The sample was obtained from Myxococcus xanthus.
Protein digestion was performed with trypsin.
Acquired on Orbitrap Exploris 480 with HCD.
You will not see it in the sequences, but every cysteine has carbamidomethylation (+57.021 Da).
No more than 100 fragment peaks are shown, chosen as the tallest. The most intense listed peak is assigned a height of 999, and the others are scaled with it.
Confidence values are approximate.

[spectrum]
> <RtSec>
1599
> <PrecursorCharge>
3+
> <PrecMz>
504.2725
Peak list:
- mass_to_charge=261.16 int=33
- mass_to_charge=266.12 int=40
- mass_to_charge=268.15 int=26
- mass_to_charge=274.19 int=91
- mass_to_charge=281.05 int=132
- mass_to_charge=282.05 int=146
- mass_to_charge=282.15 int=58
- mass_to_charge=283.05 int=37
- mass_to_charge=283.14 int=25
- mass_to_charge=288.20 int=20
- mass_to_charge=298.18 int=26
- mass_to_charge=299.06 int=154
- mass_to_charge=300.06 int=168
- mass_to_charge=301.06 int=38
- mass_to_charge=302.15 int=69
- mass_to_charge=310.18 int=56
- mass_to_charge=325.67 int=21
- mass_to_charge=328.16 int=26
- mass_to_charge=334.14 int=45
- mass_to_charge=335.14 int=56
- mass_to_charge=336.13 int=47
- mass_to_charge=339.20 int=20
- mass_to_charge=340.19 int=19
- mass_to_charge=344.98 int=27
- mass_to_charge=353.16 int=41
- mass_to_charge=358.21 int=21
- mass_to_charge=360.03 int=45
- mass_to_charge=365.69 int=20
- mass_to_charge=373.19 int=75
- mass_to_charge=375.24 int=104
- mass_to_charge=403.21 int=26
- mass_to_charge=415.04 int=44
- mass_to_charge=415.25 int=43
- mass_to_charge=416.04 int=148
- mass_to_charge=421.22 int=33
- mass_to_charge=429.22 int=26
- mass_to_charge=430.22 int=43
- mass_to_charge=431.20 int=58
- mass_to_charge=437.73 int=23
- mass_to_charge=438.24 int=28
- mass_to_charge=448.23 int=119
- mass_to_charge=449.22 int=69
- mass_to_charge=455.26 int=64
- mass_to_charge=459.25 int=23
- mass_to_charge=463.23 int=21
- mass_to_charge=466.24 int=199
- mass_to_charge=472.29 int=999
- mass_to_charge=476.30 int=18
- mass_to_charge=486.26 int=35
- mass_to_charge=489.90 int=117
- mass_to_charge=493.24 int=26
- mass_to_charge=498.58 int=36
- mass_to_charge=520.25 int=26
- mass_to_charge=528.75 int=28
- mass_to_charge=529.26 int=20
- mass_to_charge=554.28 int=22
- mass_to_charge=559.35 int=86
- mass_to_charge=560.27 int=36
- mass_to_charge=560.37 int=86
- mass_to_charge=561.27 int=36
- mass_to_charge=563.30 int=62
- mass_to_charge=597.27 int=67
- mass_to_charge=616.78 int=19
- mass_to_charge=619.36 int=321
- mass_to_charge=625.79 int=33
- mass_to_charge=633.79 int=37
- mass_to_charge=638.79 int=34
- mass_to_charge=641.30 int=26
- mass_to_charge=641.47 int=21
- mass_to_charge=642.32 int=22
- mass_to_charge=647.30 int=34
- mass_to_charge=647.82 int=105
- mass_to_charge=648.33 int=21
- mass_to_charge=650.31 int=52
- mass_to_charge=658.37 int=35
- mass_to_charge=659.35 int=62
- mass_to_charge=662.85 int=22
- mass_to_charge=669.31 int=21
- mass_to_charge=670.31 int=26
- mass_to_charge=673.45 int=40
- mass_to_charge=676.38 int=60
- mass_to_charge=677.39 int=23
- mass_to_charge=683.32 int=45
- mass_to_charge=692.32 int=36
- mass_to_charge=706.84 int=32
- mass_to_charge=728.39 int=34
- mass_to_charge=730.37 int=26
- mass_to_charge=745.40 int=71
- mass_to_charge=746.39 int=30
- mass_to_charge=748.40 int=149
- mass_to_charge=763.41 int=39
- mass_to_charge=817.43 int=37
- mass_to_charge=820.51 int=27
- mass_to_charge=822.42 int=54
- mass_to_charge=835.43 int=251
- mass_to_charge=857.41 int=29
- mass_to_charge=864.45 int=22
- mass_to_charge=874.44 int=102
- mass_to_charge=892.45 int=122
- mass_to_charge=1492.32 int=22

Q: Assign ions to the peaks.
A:
472.29: y_4
619.36: y_5
835.43: y_7
466.24: b_4
748.40: y_6
892.45: b_8
448.23: b_4-H2O
375.24: y_3
874.44: b_8-H2O
745.40: b_7-H2O
449.22: b_4-NH3
455.26: y_4-NH3
659.35: b_6-NH3
563.30: b_5
676.38: b_6
282.15: b_5++
310.18: y_5++
335.14: b_3-H2O
336.13: b_3-NH3
353.16: b_3
266.12: b_2
763.41: b_7
746.39: b_7-NH3
298.18: SLP internal
437.73: b_8-H2O++
864.45: a_8
288.20: y_2

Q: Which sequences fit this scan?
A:
1. QHSLPLSEFPSLR, very high

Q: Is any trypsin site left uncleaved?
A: No site was missed.